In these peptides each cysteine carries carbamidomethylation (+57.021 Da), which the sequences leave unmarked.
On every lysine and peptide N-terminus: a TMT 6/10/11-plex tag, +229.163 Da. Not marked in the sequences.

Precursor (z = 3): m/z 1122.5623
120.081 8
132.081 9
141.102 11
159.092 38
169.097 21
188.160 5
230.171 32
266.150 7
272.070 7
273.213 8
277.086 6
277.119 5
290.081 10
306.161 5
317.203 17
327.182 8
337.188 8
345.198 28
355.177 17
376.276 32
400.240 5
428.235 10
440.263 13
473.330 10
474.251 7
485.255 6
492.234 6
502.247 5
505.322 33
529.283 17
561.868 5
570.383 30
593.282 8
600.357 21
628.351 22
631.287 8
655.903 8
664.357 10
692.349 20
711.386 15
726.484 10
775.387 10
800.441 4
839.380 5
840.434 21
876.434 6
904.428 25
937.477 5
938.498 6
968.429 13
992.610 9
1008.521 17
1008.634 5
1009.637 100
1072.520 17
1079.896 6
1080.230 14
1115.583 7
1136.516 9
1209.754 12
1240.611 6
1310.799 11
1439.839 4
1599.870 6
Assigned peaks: y_1 +K = 376.276 | y_2 +P = 473.330 | y_3 +P = 570.383 | y_4 +R = 726.484 | y_7 +PSV = 1009.637 | y_7^2 = 505.322 | y_8^2 +I = 561.868 | y_9 +S = 1209.754 | y_10 +T = 1310.799 | y_10^2 = 655.903 | y_11 +E = 1439.839 | y_12 +C = 1599.870 | y_12^2 = 800.441 | y_14^2 +FE = 938.498 | y_17^2 +PAW = 1115.583 | b_1 +D = 345.198 | b_2 +M(ox) = 492.234 | b_3 +T = 593.282 | b_4 +V = 692.349 | b_5 +M(ox) = 839.380 | b_6 +E = 968.429 | b_8 +PA = 1136.516 | y_7-NH3 = 992.610 | b_2-CH4SO = 428.235 | b_3-CH4SO = 529.283 | b_4-CH4SO = 628.351 | b_5-CH4SO = 775.387 | b_6-CH4SO = 904.428 | b_8-CH4SO = 1072.520 | b_10-CH4SO = 1240.611 | a_1 = 317.203 | a_4 = 664.357 | internal PA-CO = 141.102 | internal PA = 169.097 | internal PAP = 266.150 | internal EC-H2O = 272.070 | internal M(ox)E = 277.086 | internal FE = 277.119 | internal EC = 290.081 | internal PAPA = 337.188 | internal PAW = 355.177 | internal PSVR = 440.263 | internal PAWF = 502.247 | internal PAWFE = 631.287 | immonium F = 120.081 | immonium W = 159.092 | cleaved tag = 230.171
Top candidate: DM(ox)TVM(ox)EPAPAWFECETSIPSVRPPK
ID confidence: very strong
Chemical formula: C143[13C]8H235N33[15N]2O45S3 | Calculated mass: 3364.6548 Da | Precursor error: +3.1 ppm | Intensity explained: 81% | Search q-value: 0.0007 | Order not fixed by the main ion series: P7-A8, P9-W11, F12-E13, P19-V21

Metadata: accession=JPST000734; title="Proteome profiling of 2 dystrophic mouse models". Sample species: Mus musculus. Recorded for this sample: strain: C57BL/6 background; material: tibialis anterior muscle; health: mixed: healthy and Duchenne muscular dystrophy models; multiplexed genotypes: wild type, mdx, mdx52 (3 mice each); fraction: IEF fraction 43. Proteolytic enzyme: trypsin. Tandem mass spectra were obtained on Q Exactive by means of HCD fragmentation.